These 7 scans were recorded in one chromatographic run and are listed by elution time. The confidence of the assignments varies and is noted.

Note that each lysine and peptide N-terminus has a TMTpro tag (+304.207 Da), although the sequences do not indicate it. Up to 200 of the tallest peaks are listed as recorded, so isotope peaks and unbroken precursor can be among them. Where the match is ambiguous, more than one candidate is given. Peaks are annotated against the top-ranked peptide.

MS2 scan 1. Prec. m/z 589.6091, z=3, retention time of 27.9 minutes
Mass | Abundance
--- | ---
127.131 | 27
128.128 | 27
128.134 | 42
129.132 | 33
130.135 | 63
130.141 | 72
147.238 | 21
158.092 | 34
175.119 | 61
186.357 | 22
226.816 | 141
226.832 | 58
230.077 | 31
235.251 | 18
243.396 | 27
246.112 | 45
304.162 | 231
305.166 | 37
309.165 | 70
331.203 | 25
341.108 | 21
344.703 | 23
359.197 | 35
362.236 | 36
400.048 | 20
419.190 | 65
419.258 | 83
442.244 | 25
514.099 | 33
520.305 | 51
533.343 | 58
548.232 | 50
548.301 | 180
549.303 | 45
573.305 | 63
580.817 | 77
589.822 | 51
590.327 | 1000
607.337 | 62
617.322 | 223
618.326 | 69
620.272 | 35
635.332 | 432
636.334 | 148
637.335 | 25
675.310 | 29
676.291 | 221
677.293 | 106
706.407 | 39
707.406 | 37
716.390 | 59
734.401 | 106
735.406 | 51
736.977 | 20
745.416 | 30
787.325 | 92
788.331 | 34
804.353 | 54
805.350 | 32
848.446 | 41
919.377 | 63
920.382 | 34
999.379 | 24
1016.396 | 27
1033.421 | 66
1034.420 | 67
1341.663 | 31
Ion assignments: 175.119: y1, 304.162: y2, 419.190: y3, 548.232: y4, 676.291: y6, 804.353: y7, 919.377: y8, 1033.421: y9, 362.236: b1, 419.258: b2, 548.301: b3, 635.332: b4, 734.401: b5, 848.446: b6, 158.092: y1-NH3, 787.325: y7-NH3, 1016.396: y9-NH3, 617.322: b4-H2O, 716.390: b5-H2O, 520.305: a3, 607.337: a4, 706.407: a5, 230.077: internal ND, 127.131: reporter ion, 128.128: reporter ion, 128.134: reporter ion, 129.132: reporter ion, 130.135: reporter ion, 130.141: reporter ion, 305.166: y2 13C, 549.303: b3 13C, 618.326: b4-H2O 13C, 636.334: b4 13C, 637.335: b4 13C2, 677.293: y6 13C, 735.406: b5 13C, 788.331: y7-NH3 13C, 805.350: y7 13C, 920.382: y8 13C, 1034.420: y9 13C
Top hit: GGESVNDQGAEDQ[Deamidated]R
Reliability: almost certain
Measured neutral mass: 1765.805 Da

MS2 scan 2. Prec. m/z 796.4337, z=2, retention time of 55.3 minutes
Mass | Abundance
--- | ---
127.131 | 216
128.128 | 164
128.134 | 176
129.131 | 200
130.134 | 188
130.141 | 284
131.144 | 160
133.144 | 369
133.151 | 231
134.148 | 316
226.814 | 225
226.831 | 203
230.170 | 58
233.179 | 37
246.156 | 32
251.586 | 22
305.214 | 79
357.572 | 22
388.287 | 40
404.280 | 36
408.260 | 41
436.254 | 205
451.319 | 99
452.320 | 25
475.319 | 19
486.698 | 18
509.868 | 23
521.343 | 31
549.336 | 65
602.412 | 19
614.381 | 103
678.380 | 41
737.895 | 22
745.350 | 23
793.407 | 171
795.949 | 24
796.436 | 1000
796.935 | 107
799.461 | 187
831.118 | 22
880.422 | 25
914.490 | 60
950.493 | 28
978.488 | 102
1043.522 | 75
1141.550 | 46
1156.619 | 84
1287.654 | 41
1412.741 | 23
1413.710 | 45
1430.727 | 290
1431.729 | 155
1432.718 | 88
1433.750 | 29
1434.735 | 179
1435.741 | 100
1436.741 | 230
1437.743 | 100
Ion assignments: 451.319: y1, 614.381: y2, 799.461: y4, 914.490: y5, 1043.522: y6, 1156.619: y7, 436.254: b1, 549.336: b2, 678.380: b3, 793.407: b4, 978.488: b6, 1141.550: b7, 408.260: a1, 521.343: a2, 950.493: a6, 796.436: precursor^2+, 305.214: tag ion, 127.131: reporter ion, 128.128: reporter ion, 128.134: reporter ion, 129.131: reporter ion, 130.134: reporter ion, 130.141: reporter ion, 131.144: reporter ion, 133.144: reporter ion, 133.151: reporter ion, 134.148: reporter ion, 452.320: y1 13C, 796.935: precursor^2+ 13C
Top hit: MIEN[Deamidated]GQYK
Reliability: almost certain
Source protein: Flagellar assembly protein T C-terminal domain-containing protein (Bd2076, Q6MLD6); Measured neutral mass: 1590.853 Da

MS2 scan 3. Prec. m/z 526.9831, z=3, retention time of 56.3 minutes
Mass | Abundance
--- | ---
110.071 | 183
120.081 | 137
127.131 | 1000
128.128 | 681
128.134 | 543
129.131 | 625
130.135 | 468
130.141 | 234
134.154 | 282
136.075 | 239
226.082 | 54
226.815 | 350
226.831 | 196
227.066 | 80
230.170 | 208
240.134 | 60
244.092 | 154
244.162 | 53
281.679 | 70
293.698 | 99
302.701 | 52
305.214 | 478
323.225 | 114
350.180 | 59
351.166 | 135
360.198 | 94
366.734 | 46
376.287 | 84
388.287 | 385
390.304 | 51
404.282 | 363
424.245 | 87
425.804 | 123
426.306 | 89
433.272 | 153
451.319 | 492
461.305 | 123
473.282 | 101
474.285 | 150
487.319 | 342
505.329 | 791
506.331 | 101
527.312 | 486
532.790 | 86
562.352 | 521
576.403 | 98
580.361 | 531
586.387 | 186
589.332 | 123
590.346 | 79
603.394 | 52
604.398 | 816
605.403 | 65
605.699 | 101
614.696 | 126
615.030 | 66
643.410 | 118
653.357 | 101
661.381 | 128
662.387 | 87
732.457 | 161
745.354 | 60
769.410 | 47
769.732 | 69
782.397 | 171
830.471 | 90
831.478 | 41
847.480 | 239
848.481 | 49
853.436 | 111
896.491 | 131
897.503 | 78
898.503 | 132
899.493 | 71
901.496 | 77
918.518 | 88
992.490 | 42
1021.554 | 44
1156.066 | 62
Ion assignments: 451.319: y1, 580.361: y2, 847.480: y5, 424.245: y5^2+, 404.282: b1, 505.329: b2, 604.398: b3, 732.457: b4, 562.352: y2-H2O, 281.679: y2-H2O^2+, 366.734: y4-H2O^2+, 487.319: b2-H2O, 586.387: b3-H2O, 376.287: a1, 576.403: a3, 226.082: internal QD[Dehydrated], 305.214: tag ion, 127.131: reporter ion, 128.128: reporter ion, 128.134: reporter ion, 129.131: reporter ion, 130.135: reporter ion, 130.141: reporter ion, 134.154: reporter ion, 506.331: b2 13C, 605.403: b3 13C, 848.481: y5 13C
Top hit: VTVQD[Dehydrated]AVEK
Reliability: about even
Other candidates: VTVQDAVE[Dehydrated]K (less likely)
The doubt is over which residue is modified.
Measured neutral mass: 1577.927 Da

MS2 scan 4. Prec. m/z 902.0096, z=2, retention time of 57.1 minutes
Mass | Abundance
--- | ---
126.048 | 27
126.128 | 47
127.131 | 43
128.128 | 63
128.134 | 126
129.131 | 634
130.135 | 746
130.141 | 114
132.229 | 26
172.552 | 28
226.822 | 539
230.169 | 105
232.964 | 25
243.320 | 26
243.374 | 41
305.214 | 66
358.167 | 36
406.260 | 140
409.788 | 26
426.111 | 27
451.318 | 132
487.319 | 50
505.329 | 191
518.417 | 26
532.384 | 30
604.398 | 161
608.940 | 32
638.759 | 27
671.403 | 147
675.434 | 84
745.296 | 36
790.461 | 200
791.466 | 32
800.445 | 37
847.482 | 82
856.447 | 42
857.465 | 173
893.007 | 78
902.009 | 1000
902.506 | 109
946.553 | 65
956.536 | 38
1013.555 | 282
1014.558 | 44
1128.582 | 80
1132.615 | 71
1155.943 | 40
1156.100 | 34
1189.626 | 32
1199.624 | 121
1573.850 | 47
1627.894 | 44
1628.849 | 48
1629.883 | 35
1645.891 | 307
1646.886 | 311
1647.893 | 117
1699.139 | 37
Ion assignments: 451.318: y1, 671.403: y3, 800.445: y4, 857.465: y5, 956.536: y6, 1013.555: y7, 1128.582: y8, 1199.624: y9, 406.260: b1, 505.329: b2, 604.398: b3, 675.434: b4, 790.461: b5, 847.482: b6, 946.553: b7, 1132.615: b9, 1189.626: b10, 487.319: b2-H2O, 893.007: precursor-H2O^2+, 902.009: precursor^2+, 305.214: tag ion, 126.128: reporter ion, 127.131: reporter ion, 128.128: reporter ion, 128.134: reporter ion, 129.131: reporter ion, 130.135: reporter ion, 130.141: reporter ion, 791.466: b5 13C, 902.506: precursor^2+ 13C, 1014.558: y7 13C
Top hit: TVVADGVGQ[Deamidated]GYK
Reliability: almost certain
Measured neutral mass: 1802.005 Da

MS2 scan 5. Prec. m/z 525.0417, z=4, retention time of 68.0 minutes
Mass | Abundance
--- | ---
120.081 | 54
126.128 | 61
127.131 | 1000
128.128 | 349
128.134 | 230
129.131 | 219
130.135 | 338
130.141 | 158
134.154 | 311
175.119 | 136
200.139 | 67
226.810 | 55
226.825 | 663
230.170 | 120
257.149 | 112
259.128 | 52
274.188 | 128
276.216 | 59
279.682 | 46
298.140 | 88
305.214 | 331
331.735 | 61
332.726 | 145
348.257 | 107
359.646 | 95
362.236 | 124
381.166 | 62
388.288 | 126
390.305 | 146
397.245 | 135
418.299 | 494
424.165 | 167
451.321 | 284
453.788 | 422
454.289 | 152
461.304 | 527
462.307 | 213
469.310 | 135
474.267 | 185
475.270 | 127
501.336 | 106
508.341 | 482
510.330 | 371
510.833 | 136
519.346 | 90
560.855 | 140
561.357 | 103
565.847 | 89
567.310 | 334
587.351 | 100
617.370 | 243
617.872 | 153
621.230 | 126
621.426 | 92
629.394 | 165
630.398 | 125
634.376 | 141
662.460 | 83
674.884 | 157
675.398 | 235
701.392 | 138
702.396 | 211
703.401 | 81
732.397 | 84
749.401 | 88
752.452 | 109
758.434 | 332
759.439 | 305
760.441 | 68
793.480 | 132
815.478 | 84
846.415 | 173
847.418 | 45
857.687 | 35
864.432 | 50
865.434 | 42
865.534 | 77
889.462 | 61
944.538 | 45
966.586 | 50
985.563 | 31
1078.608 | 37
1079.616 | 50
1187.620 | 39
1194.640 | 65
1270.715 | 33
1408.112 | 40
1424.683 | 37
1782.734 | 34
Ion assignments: 175.119: y1, 332.726: y3^2+, 793.480: y4, 397.245: y4^2+, 453.788: y5^2+, 510.330: y6^2+, 560.855: y7^2+, 674.884: y9^2+, 732.397: y10^2+, 418.299: b1, 519.346: b2, 634.376: b3, 749.401: b4, 846.415: b5, 617.370: y8-H2O^2+, 501.336: b2-H2O, 390.305: a1, 305.214: tag ion, 126.128: reporter ion, 127.131: reporter ion, 128.128: reporter ion, 128.134: reporter ion, 129.131: reporter ion, 130.135: reporter ion, 130.141: reporter ion, 134.154: reporter ion, 454.289: y5^2+ 13C, 510.833: y6^2+ 13C, 561.357: y7^2+ 13C, 617.872: y8-H2O^2+ 13C, 847.418: b5 13C
Top hit: LTDDD[Dehydrated]MTIIEGKR
Reliability: about even
Other candidates: LTDDDMT[Dehydrated]IIEGKR (less likely)
The doubt is over which residue is modified.
Measured neutral mass: 2096.138 Da

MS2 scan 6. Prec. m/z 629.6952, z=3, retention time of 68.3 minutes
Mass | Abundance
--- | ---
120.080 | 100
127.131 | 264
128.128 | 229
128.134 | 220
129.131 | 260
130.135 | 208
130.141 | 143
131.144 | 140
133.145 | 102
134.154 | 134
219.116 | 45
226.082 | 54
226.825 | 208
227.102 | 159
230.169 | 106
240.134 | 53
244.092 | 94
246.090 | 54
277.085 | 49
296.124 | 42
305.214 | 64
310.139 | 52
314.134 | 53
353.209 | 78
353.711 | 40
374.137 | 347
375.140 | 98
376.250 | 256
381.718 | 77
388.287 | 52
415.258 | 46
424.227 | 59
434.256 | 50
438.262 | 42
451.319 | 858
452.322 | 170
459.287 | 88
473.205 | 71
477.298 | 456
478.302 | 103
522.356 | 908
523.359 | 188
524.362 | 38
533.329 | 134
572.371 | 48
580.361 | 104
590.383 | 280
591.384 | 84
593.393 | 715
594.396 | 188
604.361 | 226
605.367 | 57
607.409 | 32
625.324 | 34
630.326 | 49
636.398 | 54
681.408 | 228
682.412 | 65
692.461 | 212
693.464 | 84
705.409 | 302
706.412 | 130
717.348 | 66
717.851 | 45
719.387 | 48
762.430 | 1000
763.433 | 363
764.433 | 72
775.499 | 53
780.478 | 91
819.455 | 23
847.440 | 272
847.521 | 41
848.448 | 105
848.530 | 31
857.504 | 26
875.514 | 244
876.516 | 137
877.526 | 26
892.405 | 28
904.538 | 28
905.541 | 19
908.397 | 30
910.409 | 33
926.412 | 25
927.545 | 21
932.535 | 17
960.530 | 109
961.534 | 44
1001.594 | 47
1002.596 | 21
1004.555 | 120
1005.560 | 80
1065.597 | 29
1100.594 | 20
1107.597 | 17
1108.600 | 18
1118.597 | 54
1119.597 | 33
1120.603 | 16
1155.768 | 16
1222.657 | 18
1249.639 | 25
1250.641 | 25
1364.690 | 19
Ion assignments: 451.319: y1, 580.361: y2, 681.408: y3, 780.478: y4, 927.545: y5, 434.256: b1, 533.329: b2, 604.361: b3, 719.387: b4, 847.440: b5, 960.530: b6, 1107.597: b7, 819.455: a5, 932.535: a6, 120.080: imm F, 305.214: tag ion, 127.131: reporter ion, 128.128: reporter ion, 128.134: reporter ion, 129.131: reporter ion, 130.135: reporter ion, 130.141: reporter ion, 131.144: reporter ion, 133.145: reporter ion, 134.154: reporter ion, 452.322: y1 13C, 605.367: b3 13C, 682.412: y3 13C, 848.448: b5 13C, 961.534: b6 13C, 1108.600: b7 13C
Top hit: EVAN[Deamidated]QLFVTEK
Reliability: almost certain
Source protein: Putative transcriptional regulator, LuxR family (Bd1826, Q6MM22); Measured neutral mass: 1886.064 Da

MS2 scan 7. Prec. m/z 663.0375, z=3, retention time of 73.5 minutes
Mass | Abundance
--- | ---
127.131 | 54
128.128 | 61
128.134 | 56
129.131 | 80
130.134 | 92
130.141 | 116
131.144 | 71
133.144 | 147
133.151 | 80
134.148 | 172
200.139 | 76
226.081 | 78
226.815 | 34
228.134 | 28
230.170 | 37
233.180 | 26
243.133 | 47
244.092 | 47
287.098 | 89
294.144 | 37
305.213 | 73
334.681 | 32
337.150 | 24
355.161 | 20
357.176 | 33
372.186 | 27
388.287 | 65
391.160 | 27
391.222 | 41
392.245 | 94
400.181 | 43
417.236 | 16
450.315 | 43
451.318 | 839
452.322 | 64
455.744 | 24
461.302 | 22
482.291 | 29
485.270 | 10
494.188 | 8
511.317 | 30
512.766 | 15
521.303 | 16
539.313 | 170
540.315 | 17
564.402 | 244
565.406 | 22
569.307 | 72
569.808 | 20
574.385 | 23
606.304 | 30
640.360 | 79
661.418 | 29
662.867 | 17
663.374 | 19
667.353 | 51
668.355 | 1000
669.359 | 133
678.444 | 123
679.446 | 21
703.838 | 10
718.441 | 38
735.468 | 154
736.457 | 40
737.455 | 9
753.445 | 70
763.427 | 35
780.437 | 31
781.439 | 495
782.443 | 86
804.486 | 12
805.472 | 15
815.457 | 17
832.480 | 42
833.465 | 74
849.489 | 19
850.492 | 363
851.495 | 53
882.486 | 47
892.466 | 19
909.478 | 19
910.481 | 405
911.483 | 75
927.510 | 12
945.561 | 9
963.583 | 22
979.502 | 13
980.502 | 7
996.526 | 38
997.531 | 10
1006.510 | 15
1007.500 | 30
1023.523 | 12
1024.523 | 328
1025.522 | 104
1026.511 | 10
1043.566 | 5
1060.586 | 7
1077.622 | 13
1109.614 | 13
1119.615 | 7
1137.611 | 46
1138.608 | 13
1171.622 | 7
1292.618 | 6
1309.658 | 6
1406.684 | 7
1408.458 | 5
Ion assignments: 451.318: y1, 564.402: y2, 678.444: y3, 735.468: y4, 850.492: y5, 963.583: y6, 482.291: y6^2+, 1077.622: y7, 392.245: b1, 539.313: b2, 668.355: b3, 781.439: b4, 910.481: b5, 1024.523: b6, 1137.611: b7, 1309.658: b9, 661.418: y3-NH3, 718.441: y4-NH3, 833.465: y5-NH3, 417.236: y5-NH3^2+, 1060.586: y7-NH3, 521.303: b2-H2O, 763.427: b4-H2O, 892.466: b5-H2O, 1006.510: b6-H2O, 1007.500: b6-NH3, 1292.618: b9-NH3, 511.317: a2, 640.360: a3, 753.445: a4, 882.486: a5, 996.526: a6, 1109.614: a7, 200.139: internal NL-CO, 226.081: internal EN-H2O, 228.134: internal NL, 243.133: internal EI, 244.092: internal EN, 287.098: internal N[Deamidated]GN, 357.176: internal IEN, 400.181: internal NLN[Deamidated]G, 305.213: tag ion, 127.131: reporter ion, 128.128: reporter ion, 128.134: reporter ion, 129.131: reporter ion, 130.134: reporter ion, 130.141: reporter ion, 131.144: reporter ion, 133.144: reporter ion, 133.151: reporter ion, 134.148: reporter ion, 452.322: y1 13C, 540.315: b2 13C, 565.406: y2 13C, 669.359: b3 13C, 679.446: y3 13C, 782.443: b4 13C, 851.495: y5 13C, 911.483: b5 13C, 997.531: a6 13C, 1025.522: b6 13C, 1138.608: b7 13C
Top hit: SFEIENLN[Deamidated]GNIK
Reliability: almost certain
Source protein: Putative membrane protein (yvqG, Q6MHB4); Measured neutral mass: 1986.091 Da

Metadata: Proteins were cut into peptides with trypsin. Which instrument? Orbitrap Fusion Lumos.